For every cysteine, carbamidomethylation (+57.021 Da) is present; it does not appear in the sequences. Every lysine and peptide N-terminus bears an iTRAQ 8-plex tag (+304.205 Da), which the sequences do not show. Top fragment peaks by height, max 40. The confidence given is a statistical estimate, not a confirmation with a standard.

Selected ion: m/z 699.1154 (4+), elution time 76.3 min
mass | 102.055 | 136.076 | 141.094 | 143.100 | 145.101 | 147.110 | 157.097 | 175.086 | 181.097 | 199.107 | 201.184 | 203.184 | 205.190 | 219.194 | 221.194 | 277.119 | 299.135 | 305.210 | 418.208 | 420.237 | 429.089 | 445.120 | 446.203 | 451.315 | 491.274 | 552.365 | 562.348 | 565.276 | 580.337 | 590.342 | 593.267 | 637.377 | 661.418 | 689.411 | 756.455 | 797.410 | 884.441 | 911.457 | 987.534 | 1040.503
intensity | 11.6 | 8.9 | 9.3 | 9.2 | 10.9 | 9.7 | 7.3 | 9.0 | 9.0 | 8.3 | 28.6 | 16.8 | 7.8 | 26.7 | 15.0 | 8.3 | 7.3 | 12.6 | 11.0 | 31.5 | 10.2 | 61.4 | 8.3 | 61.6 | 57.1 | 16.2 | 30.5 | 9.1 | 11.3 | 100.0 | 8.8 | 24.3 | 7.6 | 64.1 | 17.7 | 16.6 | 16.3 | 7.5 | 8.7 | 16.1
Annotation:
102.055	imm E
181.097	int. PT-H2O
199.107	int. PT
299.135	int. PSGG
305.210	cleaved tag
420.237	b1
446.203	int. PSGGF
451.315	y1
491.274	b2
562.348	a3
590.342	b3
593.267	int. PSGGFF
637.377	y3
661.418	a4
689.411	b4
797.410	y4
884.441	y5
987.534	b8
Leading candidate: DAVVPSGGFFPTIGM(+15.99)LSCGEK (0.90)
Modifications: oxidation on M15; Formula: C110[13C]14H197N29[15N]2O37S2; Monoisotopic mass: 2792.4338 Da; Precursor mass error: -0.5 ppm; Share of listed intensity explained: 60%; Bond coverage: 9 of 20; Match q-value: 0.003; Measured neutral mass: 2792.432 Da

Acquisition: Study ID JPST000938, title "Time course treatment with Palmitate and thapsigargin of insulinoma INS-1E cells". The sample under study is from Rattus rattus. Sample conditions: material: INS-1E insulinoma cells; strain: INS-1E. The sample was digested using trypsin. Fragment spectra were generated by HCD and measured on LTQ Orbitrap Velos.